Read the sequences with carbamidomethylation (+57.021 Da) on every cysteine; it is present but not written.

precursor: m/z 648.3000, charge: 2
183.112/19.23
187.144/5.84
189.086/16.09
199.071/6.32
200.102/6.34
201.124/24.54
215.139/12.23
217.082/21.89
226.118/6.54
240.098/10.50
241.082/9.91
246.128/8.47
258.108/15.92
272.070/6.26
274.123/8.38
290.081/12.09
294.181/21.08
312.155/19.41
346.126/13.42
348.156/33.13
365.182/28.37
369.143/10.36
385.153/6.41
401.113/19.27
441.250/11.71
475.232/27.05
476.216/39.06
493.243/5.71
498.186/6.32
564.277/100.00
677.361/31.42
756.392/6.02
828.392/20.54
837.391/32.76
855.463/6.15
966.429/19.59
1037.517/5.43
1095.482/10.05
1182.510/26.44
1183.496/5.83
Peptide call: ISEECIAQW(diox)K [0.90]
PTMs: dioxidation on W9; Formula: C55H86N14O20S; Precursor error: -0.7 ppm; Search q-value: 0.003; From protein: Tyrosine--tRNA ligase, cytoplasmic (YARS1, P54577); Species: Homo sapiens; Observed mass: 1294.585 Da; Residues whose order the peaks leave open: W9-K10
Peak assignments:
y4	564.277
y3-NH3	476.216
y2-NH3	348.156
y6	837.391
y5	677.361
y2	365.182
y3-H2O	475.232
y9	1182.510
b2	201.124
int SE	217.082
y7	966.429
b3-H2O	312.155
b2-H2O	183.112
int SE-CO	189.086
int SEE	346.126
int EC	290.081
y8	1095.482
int CI-CO	246.128
int CI	274.123
int AQ	200.102
int SE-H2O	199.071
int EC-H2O	272.070
y3	493.243

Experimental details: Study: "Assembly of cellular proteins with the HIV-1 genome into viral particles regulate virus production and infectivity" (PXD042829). Derived from Homo sapiens. Experimental condition: strain: SupT1; material: Flag immunoprecipitate from cell lysate. The protease here was trypsin. Mass spectrometer: Q Exactive. Peaks come from MaxQuant's processed lists, in which most multiply charged fragments are given as 1+.